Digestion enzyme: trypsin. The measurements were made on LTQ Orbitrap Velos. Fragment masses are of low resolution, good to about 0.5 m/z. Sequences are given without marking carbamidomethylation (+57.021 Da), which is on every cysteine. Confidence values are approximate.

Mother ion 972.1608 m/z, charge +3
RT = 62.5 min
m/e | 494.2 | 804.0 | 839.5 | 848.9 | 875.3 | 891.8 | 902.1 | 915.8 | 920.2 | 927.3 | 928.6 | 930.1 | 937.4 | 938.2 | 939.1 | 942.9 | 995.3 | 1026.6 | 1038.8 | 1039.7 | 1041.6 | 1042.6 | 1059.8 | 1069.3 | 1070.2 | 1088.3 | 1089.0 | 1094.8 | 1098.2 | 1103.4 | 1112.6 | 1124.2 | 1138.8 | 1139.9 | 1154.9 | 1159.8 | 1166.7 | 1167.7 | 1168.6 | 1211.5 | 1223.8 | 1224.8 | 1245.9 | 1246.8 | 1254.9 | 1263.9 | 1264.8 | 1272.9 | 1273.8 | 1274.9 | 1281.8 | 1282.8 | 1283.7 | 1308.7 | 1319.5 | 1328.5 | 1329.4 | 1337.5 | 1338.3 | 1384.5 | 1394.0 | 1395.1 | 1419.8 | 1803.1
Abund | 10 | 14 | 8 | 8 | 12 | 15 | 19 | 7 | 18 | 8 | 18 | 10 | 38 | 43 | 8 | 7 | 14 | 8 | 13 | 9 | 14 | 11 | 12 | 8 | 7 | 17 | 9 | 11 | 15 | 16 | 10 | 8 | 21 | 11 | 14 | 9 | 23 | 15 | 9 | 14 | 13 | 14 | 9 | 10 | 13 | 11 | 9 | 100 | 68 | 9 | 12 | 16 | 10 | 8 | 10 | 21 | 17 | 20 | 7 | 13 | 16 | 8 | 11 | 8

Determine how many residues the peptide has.
Residue count: 27.

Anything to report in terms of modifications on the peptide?
No, nothing to report.

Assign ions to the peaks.
m/z 494.2: y4
m/z 891.8: y8
m/z 1166.7: y11 +SST
m/z 1281.8: y12 +D
m/z 804.0: y15(2+) +TSH
m/z 1803.1: y17 +PV
m/z 902.1: y17(2+)
m/z 937.4: y18(2+) +A
m/z 995.3: y19(2+) +D
m/z 1038.8: y20(2+) +S
m/z 1103.4: y21(2+) +E
m/z 1159.8: y22(2+) +L
m/z 1272.9: y24(2+) +PE
m/z 848.9: y24(3+)
m/z 1337.5: y25(2+) +E
m/z 1394.0: y26(2+) +I
m/z 839.5: b7
m/z 1041.6: b9 +SD
m/z 1112.6: b10 +A
m/z 1308.7: b12 +PV
m/z 875.3: b16(2+)
m/z 1069.3: b20(2+)
m/z 1098.2: b21(2+) +G
m/z 1154.9: b22(2+) +L
m/z 1211.5: b23(2+) +I
m/z 1254.9: b24(2+) +S
m/z 928.6: y18-H2O(2+)
m/z 1089.0: b21-H2O(2+)
m/z 1328.5: b25(2+) or y25-H2O(2+)
m/z 1042.6: b9 M+1
m/z 1167.7: y11 M+1

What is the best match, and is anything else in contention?
KIEPELESDAPVTSHDSSTNGLISFIK
P(correct): 0.99